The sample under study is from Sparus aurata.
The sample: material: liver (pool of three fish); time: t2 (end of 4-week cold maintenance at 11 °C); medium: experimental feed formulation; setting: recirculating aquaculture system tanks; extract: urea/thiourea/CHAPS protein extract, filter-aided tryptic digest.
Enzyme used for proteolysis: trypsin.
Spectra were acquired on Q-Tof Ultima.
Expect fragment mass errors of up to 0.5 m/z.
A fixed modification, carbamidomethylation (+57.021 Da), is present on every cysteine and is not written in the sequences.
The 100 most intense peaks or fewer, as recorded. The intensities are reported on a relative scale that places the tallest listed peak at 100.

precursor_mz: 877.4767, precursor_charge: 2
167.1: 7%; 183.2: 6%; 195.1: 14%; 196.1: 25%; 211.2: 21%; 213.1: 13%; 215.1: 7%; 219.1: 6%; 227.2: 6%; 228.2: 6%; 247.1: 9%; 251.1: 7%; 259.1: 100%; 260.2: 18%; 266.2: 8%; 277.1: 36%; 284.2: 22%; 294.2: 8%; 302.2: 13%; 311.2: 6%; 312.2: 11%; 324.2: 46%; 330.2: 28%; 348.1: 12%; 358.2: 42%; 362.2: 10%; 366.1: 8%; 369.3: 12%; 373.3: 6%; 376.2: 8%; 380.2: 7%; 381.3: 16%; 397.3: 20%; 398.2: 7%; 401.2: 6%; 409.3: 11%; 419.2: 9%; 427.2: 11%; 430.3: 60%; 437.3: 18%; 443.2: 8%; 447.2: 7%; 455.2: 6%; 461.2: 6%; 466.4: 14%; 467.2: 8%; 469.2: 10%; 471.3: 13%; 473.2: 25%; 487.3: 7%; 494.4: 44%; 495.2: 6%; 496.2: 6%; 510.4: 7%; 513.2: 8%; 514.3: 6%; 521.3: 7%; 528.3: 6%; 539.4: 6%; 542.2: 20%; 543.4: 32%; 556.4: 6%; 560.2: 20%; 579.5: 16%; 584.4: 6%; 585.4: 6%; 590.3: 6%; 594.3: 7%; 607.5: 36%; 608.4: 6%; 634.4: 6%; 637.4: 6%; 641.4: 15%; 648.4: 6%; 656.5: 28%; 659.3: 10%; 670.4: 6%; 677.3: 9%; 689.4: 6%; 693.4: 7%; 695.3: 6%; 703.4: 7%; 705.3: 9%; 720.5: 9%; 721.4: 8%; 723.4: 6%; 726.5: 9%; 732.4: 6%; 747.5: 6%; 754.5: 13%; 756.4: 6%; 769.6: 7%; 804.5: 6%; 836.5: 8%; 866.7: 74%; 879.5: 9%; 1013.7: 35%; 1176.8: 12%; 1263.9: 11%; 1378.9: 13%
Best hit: EM[Oxidation]VDSYFPILIGIIK
Certainty: secure
Modifications: oxidation on M2
Calculated monoisotopic mass: 1752.9372 Da
Share of listed intensity explained: 39%
Cleavages seen: 12 of 14
Protein: Prosaposin (PSAP, A0A671YNA5)
Residues: 106-120
Fragment assignments: 259.1: b2-H2O | 260.2: y2 | 277.1: b2 | 348.1: a3 | 358.2: b3-H2O | 373.3: y3 | 376.2: b3 | 430.3: y4 | 473.2: b4-H2O | 543.4: y5 | 560.2: b5-H2O | 656.5: y6 | 723.4: b6-H2O | 769.6: y7 | 866.7: y8 | 1013.7: y9 | 1176.8: y10 | 1263.9: y11 | 1378.9: y12